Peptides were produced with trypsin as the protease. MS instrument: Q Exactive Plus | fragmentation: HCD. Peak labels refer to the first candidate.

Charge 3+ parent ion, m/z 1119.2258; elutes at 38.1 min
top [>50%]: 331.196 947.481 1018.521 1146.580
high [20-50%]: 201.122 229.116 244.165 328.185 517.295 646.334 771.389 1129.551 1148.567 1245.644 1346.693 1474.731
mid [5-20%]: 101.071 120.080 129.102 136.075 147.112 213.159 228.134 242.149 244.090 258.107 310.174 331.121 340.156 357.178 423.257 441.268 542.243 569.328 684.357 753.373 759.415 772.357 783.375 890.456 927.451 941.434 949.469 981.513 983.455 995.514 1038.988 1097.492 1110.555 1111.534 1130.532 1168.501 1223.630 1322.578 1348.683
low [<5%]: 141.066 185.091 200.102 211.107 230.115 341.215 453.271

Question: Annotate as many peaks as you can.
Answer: 147.112 y1+, 244.165 y2+, 331.196 y3+, 517.295 y5+, 646.334 y6+, 759.415 y7+, 890.456 y8+, 947.481 y9+, 1018.521 y10+, 1146.580 y11+, 1245.644 y12+, 1346.693 y13+, 1474.731 y15+, 229.116 b2+, 328.185 b3+, 441.268 b4+, 569.328 b5+, 684.357 b6+, 771.389 b7+, 981.513 b9+, 1110.555 b10+, 1223.630 b11+, 129.102 y1-H2O+, 1129.551 y11-NH3+, 211.107 b2-H2O+, 310.174 b3-H2O+, 423.257 b4-H2O+, 753.373 b7-H2O+, 201.122 a2+, 185.091 int(SP), 200.102 int(QA), 213.159 int(VL), 228.134 int(VQ), 242.149 int(LQ), 244.090 int(QD), 258.107 int(EQ), 331.121 int(QDS), 341.215 int(VLQ), 357.178 int(LQD), 453.271 int(PLEL), 101.071 imm(Q)

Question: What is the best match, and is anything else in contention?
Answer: EVVLQDSPLELGTNEEQGATVQAGMLESVSPK
Match confidence: 99%

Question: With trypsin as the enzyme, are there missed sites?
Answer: Zero.

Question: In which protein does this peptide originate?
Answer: Peptidoglycan binding protein CsiV (VC_1887, Q9KQW1), residues 193 to 224.